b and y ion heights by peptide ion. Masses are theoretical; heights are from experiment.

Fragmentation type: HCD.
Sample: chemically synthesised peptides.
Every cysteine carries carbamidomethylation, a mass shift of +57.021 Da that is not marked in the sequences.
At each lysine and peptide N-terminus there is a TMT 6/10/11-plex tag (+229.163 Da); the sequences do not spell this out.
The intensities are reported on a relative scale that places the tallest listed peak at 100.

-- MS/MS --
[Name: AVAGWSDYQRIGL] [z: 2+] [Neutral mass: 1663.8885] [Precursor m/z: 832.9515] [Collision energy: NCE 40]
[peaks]
1364.696/8.0 "y12"
1265.627/12.0 "y11"
1207.594/4.0 "b9"
1194.590/8.0 "y10"
1137.569/3.0 "y9"
1079.536/6.0 "b8"
951.489/5.0 "y8"
916.473/46.0 "b7"
864.457/4.0 "y7"
801.446/9.0 "b6"
749.430/63.0 "y6"
714.414/15.0 "b5"
682.852/4.0 "y12(2+)"
682.351/6.0 "b10(2+)"
586.367/5.0 "y5"
528.334/39.0 "b4"
471.313/33.0 "b3"
458.309/8.0 "y4"
400.276/61.0 "b2"
302.207/8.0 "y3"
301.207/100.0 "b1"
189.123/4.0 "y2"
132.102/2.0 "y1"

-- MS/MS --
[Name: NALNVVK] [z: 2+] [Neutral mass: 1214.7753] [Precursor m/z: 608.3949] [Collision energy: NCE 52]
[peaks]
801.540/1.0 "y5"
741.446/3.0 "b5"
688.456/2.0 "y4"
642.377/37.0 "b4"
574.413/4.0 "y3"
528.334/30.0 "b3"
475.344/15.0 "y2"
415.250/69.0 "b2"
376.276/32.0 "y1"
344.213/100.0 "b1"

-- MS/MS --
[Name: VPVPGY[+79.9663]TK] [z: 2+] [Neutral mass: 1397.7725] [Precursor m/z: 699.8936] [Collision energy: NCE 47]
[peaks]
1070.548/3.0 "y7"
973.496/2.0 "y6"
874.427/38.0 "y5"
777.375/15.0 "y4"
720.353/8.0 "y3"
679.434/1.0 "b5"
525.360/12.0 "b3"
477.323/24.0 "y2"
437.717/15.0 "y5(2+)"
426.291/22.0 "b2"
376.276/39.0 "y1"
329.239/100.0 "b1"

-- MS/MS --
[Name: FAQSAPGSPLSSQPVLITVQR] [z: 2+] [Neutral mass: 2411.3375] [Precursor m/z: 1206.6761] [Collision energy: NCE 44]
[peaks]
1837.018/2.0 "y18"
1749.986/2.0 "y17"
1678.949/10.0 "y16"
1581.896/2.0 "y15"
1524.874/2.0 "y14"
1437.842/10.0 "y13"
1340.790/2.0 "y12"
1227.706/9.0 "y11"
1185.646/2.0 "b10"
1140.674/7.0 "y10"
1053.641/5.0 "y9"
975.510/17.0 "b8"
925.583/24.0 "y8"
888.478/8.0 "b7"
831.456/3.0 "b6"
828.530/2.0 "y7"
734.403/50.0 "b5"
729.462/8.0 "y6"
663.366/77.0 "b4"
616.378/9.0 "y5"
576.334/100.0 "b3"
503.294/13.0 "y4"
448.276/78.0 "b2"
402.246/19.0 "y3"
377.239/97.0 "b1"
303.178/8.0 "y2"
175.119/32.0 "y1"

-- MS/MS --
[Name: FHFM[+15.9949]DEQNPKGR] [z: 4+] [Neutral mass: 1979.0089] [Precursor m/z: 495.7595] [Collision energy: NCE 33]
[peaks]
733.867/7.0 "y10(2+)"
660.332/33.0 "y9(2+)"
647.790/3.0 "b8(2+)"
602.640/1.0 "b11(3+)"
590.768/4.0 "b7(2+)"
586.815/87.0 "y8(2+)"
535.266/5.0 "y11(3+)"
529.301/41.0 "y7(2+)"
526.739/6.0 "b6(2+)"
514.298/100.0 "b2"
489.580/18.0 "y10(3+)"
464.780/22.0 "y6(2+)"
462.218/12.0 "b5(2+)"
404.704/11.0 "b4(2+)"
400.751/9.0 "y5(2+)"
377.239/23.0 "b1"
343.729/15.0 "y4(2+)"
331.187/22.0 "b3(2+)"
257.652/33.0 "b2(2+)"
232.140/1.0 "y2"
175.119/4.0 "y1"

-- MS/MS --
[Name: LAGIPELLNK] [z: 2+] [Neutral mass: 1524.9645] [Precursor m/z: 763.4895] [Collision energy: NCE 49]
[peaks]
942.582/6.0 "y6"
845.529/2.0 "y5"
810.492/5.0 "b6"
716.487/5.0 "y4"
603.403/9.0 "y3"
584.397/20.0 "b4"
490.319/15.0 "y2"
471.313/100.0 "b3"
414.291/55.0 "b2"
376.276/15.0 "y1"
343.254/50.0 "b1"

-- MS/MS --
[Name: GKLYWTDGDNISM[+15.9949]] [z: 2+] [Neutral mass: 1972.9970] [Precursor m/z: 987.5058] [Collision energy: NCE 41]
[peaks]
1322.751/6.0 "b7"
1207.724/2.0 "b6"
1106.676/6.0 "b5"
920.597/24.0 "b4"
804.925/44.0 "b10(2+)"
757.534/31.0 "b3"
747.903/100.0 "b9(2+)"
690.390/12.0 "b8(2+)"
661.879/93.0 "b7(2+)"
644.450/38.0 "b2"
604.366/22.0 "b6(2+)"
366.169/1.0 "y3"
287.192/7.0 "b1"
253.085/48.0 "y2"
166.053/36.0 "y1"

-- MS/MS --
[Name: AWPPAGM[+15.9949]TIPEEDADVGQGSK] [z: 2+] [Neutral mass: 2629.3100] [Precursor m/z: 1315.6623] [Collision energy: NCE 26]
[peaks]
1925.915/3.0 "b16"
1878.895/2.0 "y16"
1826.847/6.0 "b15"
1821.874/2.0 "y15"
1674.838/2.0 "y14"
1640.783/9.0 "b13"
1573.791/3.0 "y13"
1460.707/46.0 "y12"
1396.713/3.0 "b11"
1234.611/4.0 "y10"
1170.618/32.0 "b9"
1165.562/26.0 "y20(2+)"
1105.569/5.0 "y9"
1072.523/100.0 "y19(2+)"
1057.534/5.0 "b8"
990.542/18.0 "y8"
956.486/3.0 "b7"
919.505/2.0 "y7"
809.451/2.0 "b6"
804.478/19.0 "y6"
752.429/6.0 "b5"
705.409/9.0 "y5"
584.339/4.0 "b3"
520.329/4.0 "y3"
487.287/42.0 "b2"
376.276/4.0 "y1"
301.207/6.0 "b1"

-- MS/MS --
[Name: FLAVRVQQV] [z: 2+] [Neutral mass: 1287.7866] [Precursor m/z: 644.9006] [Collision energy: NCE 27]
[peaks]
912.562/51.0 "y8"
799.478/58.0 "y7"
728.441/18.0 "y6"
660.428/37.0 "b4"
629.373/16.0 "y5"
586.361/100.0 "b8(2+)"
561.360/39.0 "b3"
522.332/32.0 "b7(2+)"
490.323/33.0 "b2"
458.303/9.0 "b6(2+)"
408.768/27.0 "b5(2+)"
377.239/81.0 "b1"
374.203/8.0 "y3"
246.145/28.0 "y2"

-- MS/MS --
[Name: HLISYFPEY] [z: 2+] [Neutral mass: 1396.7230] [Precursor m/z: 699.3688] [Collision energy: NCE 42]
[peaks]
990.561/5.0 "b6"
843.493/20.0 "b5"
680.429/71.0 "b4"
593.397/61.0 "b3"
555.245/1.0 "y4"
480.313/100.0 "b2"
422.250/1.0 "b5(2+)"
408.177/20.0 "y3"
367.229/92.0 "b1"
340.718/11.0 "b4(2+)"
311.124/4.0 "y2"
182.081/8.0 "y1"

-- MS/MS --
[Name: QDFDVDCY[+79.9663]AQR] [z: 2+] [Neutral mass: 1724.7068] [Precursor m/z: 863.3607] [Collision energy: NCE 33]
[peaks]
1551.602/18.0 "b10"
1423.544/10.0 "b9"
1368.493/21.0 "y10"
1253.466/43.0 "y9"
1109.477/10.0 "b7"
991.370/65.0 "y7"
949.446/83.0 "b6"
892.302/17.0 "y6"
834.419/27.0 "b5"
777.275/100.0 "y5"
735.351/94.0 "b4"
620.324/13.0 "b3"
617.244/6.0 "y4"
473.256/98.0 "b2"
374.215/8.0 "y3"
358.229/47.0 "b1"
303.178/8.0 "y2"
175.119/51.0 "y1"

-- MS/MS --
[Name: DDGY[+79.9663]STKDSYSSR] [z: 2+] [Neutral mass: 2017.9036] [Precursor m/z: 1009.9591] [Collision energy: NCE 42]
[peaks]
1559.694/5.0 "y11"
1420.640/6.0 "b8"
1259.643/3.0 "y9"
1071.563/3.0 "y7"
837.864/5.0 "y12(2+)"
780.351/10.0 "y11(2+)"
760.275/5.0 "b4"
714.305/9.0 "y6"
710.824/5.0 "b8(2+)"
599.278/100.0 "y5"
536.285/3.0 "y7(2+)"
517.246/8.0 "b3"
512.246/7.0 "y4"
460.224/44.0 "b2"
349.183/8.0 "y3"
345.197/32.0 "b1"
262.151/10.0 "y2"
175.119/26.0 "y1"

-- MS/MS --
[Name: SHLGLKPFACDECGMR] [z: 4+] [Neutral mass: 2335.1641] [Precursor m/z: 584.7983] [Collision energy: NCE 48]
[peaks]
1242.470/3.0 "y10"
1145.417/2.0 "y9"
998.349/4.0 "y8"
927.312/5.0 "y7"
767.281/8.0 "y6"
737.451/5.0 "b5"
652.254/19.0 "y5"
624.367/25.0 "b4"
596.384/3.0 "b7(2+)"
567.345/11.0 "b3"
547.858/14.0 "b6(2+)"
523.212/18.0 "y4"
454.261/100.0 "b2"
369.229/2.0 "b5(2+)"
365.574/7.0 "b6(3+)"
363.181/11.0 "y3"
317.202/41.0 "b1"
312.687/29.0 "b4(2+)"
306.159/3.0 "y2"
284.176/9.0 "b3(2+)"
227.634/17.0 "b2(2+)"
175.119/24.0 "y1"

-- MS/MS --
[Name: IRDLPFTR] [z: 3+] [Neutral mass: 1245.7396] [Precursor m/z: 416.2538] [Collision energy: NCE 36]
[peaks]
748.399/7.0 "y6"
727.466/3.0 "b4"
633.372/34.0 "y5"
614.382/6.0 "b3"
536.821/11.0 "b7(2+)"
520.288/81.0 "y4"
486.297/15.0 "b6(2+)"
452.754/2.0 "y7(2+)"
423.235/37.0 "y3"
412.763/23.0 "b5(2+)"
364.237/28.0 "b4(2+)"
343.254/17.0 "b1"
307.695/100.0 "b3(2+)"
276.167/11.0 "y2"
260.648/22.0 "y4(2+)"
250.181/23.0 "b2(2+)"
175.119/57.0 "y1"